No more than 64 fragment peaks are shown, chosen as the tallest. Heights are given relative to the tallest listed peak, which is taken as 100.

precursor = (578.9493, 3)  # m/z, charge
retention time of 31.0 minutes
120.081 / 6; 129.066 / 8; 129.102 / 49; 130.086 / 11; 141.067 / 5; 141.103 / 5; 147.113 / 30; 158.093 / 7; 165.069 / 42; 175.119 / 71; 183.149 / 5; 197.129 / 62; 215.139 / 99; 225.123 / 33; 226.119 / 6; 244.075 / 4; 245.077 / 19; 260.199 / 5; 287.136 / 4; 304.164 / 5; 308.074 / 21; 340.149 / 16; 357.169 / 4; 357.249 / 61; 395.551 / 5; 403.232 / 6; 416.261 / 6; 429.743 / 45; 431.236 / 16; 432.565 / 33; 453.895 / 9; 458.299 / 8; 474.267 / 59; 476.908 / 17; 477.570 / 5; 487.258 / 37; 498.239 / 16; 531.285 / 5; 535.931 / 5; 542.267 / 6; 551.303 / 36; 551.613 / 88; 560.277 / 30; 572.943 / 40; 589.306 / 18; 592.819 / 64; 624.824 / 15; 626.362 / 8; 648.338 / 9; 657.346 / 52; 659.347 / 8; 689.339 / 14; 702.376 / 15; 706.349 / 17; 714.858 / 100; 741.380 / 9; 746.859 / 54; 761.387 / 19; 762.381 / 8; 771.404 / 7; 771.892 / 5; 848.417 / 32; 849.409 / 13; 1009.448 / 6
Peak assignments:
175.119: y1+
304.164: y2+
403.232: y3+
474.267: y4+
702.376: y6+
429.743: y7++
487.258: y8++
551.303: y9++
624.824: y10++
689.339: y11++
746.859: y12++
498.239: y12+++
535.931: y13+++
158.093: y1-NH3+
287.136: y2-NH3+
592.819: y10-CH4SO++
657.346: y11-CH4SO++
714.858: y12-CH4SO++
225.123: b2-H2O+
340.149: b3-H2O+
215.139: a2+
572.943: parent-H2O+++
First choice: ELDEM(ox)KDRLDAVER
Certainty: 0.99
Modifications: oxidation on M5; Elemental formula: C70H119N21O28S; Theoretical neutral mass: 1733.8254 Da; Error: +0.4 ppm; Matched intensity: 52%; Bonds covered: 12 of 13; From protein: Myosin motor domain-containing protein (DPMN_026642, A0A9D4RDQ0); Species: Dreissena polymorpha; Precursor neutral mass: 1733.826 Da; Residues the ladder does not order: L9-D10

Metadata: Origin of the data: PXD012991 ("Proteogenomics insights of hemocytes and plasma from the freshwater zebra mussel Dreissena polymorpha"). The sample comes from Dreissena polymorpha. The digesting enzyme was trypsin. What were the spectra measured on? Q Exactive.